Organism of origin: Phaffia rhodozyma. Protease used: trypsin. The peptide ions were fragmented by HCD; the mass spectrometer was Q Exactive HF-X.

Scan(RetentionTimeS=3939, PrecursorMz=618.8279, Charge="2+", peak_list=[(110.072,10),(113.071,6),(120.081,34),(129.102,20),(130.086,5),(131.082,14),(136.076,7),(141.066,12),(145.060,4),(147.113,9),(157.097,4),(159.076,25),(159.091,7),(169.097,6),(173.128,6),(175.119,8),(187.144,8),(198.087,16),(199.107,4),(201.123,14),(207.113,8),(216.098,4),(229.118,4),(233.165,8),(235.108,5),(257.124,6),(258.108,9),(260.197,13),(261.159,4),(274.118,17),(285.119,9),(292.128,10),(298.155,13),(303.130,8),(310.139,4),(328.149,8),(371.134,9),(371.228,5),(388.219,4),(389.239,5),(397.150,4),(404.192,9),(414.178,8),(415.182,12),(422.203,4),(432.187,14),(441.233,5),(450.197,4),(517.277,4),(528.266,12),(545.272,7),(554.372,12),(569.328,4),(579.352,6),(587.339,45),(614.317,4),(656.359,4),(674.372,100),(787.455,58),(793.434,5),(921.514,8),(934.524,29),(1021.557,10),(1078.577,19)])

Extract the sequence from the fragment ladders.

Precursor: m/z 618.8279; charge: 2+; neutral mass: 1235.641 Da.

y ions: C-terminus first, starting mass water plus a proton (19.018):
y1 147.113: +128.095 = K
y2 260.197: +113.084 = L/I
y3 389.239: +129.042 = E
y5 587.339: +198.100 = a gap that may be P + T (this step gives no order)
y6 674.372: +87.033 = S
y7 787.455: +113.083 = L/I
y8 934.524: +147.069 = F
y9 1021.557: +87.033 = S
y10 1078.577: +57.020 = G
How far from the last y ion to MH+? 158.07 = a gap that may be A + S, or G + T (this step gives no order)

In the b series, reading runs from the N-terminus and begins at a proton (1.007):
b2 159.076: +158.069 = a gap that may be A + S, or G + T (this step gives no order)
b3 216.098: +57.022 = G
b4 303.130: +87.032 = S
b5 450.197: +147.067 = F

These steps get as far as [158.069 Da]GSFLS[198.100 Da]ELK, leaving the gaps open. Each L may be isoleucine.

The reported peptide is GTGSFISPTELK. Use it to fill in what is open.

Gap 158.069 -> GT (158.069)
Gap 198.100 -> PT (198.100)
Its calculated mass is 1235.640 Da, and the precursor gives 1235.641.

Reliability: 99%
Interpreted peaks:
m/z 120.08: F immonium
m/z 129.10: y1-H2O
m/z 130.09: y1-NH3
m/z 131.08: a2
m/z 141.07: b2-H2O
m/z 145.06: int GS
m/z 147.11: y1
m/z 159.08: b2
m/z 173.13: int IS-CO
m/z 198.09: b3-H2O
m/z 199.11: int PT
m/z 201.12: int IS
m/z 207.11: int SF-CO
m/z 216.10: b3
m/z 233.17: int FI-CO
m/z 235.11: int SF
m/z 260.20: y2
m/z 261.16: int FI
m/z 274.12: int GSF-H2O
m/z 285.12: b4-H2O
m/z 292.13: int GSF
m/z 303.13: b4
m/z 310.14: int PTE-H2O
m/z 328.15: int PTE
m/z 371.23: y3-H2O
m/z 389.24: y3
m/z 415.18: int SPTE
m/z 422.20: a5
m/z 432.19: b5-H2O
m/z 441.23: int PTEL
m/z 450.20: b5
m/z 545.27: b6-H2O
m/z 569.33: y5-H2O
m/z 587.34: y5
m/z 656.36: y6-H2O
m/z 674.37: y6
m/z 787.46: y7
m/z 934.52: y8
m/z 1021.56: y9
m/z 1078.58: y10